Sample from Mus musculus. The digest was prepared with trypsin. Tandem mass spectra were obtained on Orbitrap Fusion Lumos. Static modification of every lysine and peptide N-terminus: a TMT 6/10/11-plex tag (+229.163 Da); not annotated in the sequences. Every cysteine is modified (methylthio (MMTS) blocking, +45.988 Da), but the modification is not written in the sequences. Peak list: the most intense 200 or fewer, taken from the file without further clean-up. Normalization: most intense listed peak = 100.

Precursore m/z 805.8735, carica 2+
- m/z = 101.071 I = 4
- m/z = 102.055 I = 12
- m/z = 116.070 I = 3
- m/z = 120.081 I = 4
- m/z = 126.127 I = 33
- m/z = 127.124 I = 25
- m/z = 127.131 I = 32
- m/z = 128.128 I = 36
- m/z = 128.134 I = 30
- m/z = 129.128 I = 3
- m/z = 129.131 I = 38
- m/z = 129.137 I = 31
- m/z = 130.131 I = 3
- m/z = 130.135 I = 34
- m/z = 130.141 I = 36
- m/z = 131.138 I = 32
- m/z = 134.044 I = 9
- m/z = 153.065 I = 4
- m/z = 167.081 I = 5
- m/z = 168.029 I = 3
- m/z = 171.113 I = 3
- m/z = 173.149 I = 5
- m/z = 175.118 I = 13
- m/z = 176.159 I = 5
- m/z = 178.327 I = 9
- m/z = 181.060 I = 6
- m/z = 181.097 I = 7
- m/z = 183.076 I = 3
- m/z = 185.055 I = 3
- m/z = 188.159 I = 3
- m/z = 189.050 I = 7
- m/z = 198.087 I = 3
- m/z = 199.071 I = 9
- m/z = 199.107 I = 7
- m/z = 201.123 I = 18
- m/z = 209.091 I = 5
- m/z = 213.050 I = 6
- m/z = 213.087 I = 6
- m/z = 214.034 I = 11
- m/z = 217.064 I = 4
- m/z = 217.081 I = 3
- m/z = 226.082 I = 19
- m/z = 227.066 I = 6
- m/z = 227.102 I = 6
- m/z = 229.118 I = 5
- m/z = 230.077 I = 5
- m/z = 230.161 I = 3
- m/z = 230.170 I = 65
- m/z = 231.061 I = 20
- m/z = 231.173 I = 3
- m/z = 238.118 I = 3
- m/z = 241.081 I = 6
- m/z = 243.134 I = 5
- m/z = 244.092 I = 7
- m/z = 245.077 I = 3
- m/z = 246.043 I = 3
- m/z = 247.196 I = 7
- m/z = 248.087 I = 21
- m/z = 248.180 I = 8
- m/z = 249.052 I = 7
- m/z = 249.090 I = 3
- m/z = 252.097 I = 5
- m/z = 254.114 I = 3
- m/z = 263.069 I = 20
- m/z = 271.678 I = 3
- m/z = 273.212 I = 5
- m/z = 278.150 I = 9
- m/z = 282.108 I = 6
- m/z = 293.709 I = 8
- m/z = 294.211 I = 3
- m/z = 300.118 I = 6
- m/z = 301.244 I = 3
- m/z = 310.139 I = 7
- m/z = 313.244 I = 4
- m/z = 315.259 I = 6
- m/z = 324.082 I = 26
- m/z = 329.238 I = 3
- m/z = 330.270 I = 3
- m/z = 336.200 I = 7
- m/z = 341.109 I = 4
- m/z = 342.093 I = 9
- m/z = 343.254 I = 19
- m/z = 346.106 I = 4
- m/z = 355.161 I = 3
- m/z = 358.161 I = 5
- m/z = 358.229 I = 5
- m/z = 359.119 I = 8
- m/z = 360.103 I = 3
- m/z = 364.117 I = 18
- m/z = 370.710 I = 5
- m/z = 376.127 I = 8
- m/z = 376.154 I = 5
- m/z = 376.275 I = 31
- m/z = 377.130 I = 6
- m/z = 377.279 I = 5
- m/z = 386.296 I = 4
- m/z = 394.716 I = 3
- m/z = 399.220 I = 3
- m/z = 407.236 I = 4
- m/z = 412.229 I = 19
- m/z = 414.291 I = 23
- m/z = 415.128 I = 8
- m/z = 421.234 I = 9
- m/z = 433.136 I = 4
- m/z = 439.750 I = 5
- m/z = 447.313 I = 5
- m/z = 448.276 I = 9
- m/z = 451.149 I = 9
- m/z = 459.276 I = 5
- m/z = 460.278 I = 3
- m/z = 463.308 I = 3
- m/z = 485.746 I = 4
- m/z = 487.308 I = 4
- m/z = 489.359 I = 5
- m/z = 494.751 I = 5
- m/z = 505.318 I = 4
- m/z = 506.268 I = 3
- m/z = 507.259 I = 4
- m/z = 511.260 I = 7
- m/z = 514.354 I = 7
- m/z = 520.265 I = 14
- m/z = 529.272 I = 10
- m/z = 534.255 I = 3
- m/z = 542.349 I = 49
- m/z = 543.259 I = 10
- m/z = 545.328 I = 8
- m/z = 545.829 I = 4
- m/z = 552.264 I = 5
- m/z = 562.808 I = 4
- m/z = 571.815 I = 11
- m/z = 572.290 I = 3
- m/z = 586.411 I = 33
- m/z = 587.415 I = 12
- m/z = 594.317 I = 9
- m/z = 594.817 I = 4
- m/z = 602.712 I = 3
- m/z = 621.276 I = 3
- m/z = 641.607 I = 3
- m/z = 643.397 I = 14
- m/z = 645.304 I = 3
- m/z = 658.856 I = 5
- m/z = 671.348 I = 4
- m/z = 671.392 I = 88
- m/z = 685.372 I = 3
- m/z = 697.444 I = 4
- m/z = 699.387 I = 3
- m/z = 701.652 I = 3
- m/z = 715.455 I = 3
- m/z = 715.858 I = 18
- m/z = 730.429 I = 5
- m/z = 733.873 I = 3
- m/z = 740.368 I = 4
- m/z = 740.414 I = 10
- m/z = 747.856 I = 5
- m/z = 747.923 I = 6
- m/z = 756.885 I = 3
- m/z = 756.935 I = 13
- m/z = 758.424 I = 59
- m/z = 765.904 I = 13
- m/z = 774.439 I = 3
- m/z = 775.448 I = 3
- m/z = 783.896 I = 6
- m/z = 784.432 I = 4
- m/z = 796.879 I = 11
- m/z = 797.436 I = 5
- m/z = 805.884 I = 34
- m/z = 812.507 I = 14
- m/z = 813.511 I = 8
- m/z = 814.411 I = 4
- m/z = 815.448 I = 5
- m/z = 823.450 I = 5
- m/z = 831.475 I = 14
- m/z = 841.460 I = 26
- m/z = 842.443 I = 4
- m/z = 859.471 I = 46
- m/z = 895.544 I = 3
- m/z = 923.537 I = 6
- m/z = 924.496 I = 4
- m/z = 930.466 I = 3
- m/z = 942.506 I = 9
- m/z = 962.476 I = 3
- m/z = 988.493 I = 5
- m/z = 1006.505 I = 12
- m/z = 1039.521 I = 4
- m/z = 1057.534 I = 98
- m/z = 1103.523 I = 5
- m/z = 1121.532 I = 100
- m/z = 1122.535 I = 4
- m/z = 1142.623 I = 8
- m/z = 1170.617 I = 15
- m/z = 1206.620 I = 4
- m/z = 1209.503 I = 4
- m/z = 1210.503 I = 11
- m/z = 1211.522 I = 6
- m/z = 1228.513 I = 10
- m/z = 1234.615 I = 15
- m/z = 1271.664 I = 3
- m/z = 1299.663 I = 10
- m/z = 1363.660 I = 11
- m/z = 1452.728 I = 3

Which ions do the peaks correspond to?
134.044 is y1 +D, 248.087 is y2 +N, 343.254 is b1 +L, 414.291 is b2 +A, 542.349 is b3 +Q, 671.392 is b4 +E, 758.424 is b5 +S, 859.471 is b6 +T, 1006.505 is b7 +M(ox), 1121.532 is b8 +D, 1234.615 is b9 +I, 1363.660 is b10 +E, 230.077 is y2-H2O, 231.061 is y2-NH3, 359.119 is y3-H2O, 360.103 is y3-NH3, 740.414 is b5-H2O, 841.460 is b6-H2O, 842.443 is b6-NH3, 942.506 is b7-CH4SO, 988.493 is b7-H2O, 1057.534 is b8-CH4SO, 1103.523 is b8-H2O, 1170.617 is b9-CH4SO, 1299.663 is b10-CH4SO, 315.259 is a1, 386.296 is a2, 514.354 is a3, 643.397 is a4, 730.429 is a5, 831.475 is a6, 1206.620 is a9, 346.106 is internal-TM(ox)D-H2O, 358.161 is internal-DIE, 364.117 is internal-TM(ox)D, 376.154 is internal-M(ox)DI, 451.149 is internal-STM(ox)D, 101.071 is Q immonium, 102.055 is E immonium, 230.170 is whole tag, 126.127 is reporter, 127.124 is reporter, 127.131 is reporter, 128.128 is reporter, 128.134 is reporter, 129.128 is reporter, 129.131 is reporter, 129.137 is reporter, 130.131 is reporter, 130.135 is reporter, 130.141 is reporter, 131.138 is reporter, 231.173 is whole tag 13C, 249.090 is y2 13C, 1122.535 is b8 13C

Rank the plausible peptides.
LAQESTM(ox)DIEND
Certainty: very high, 99%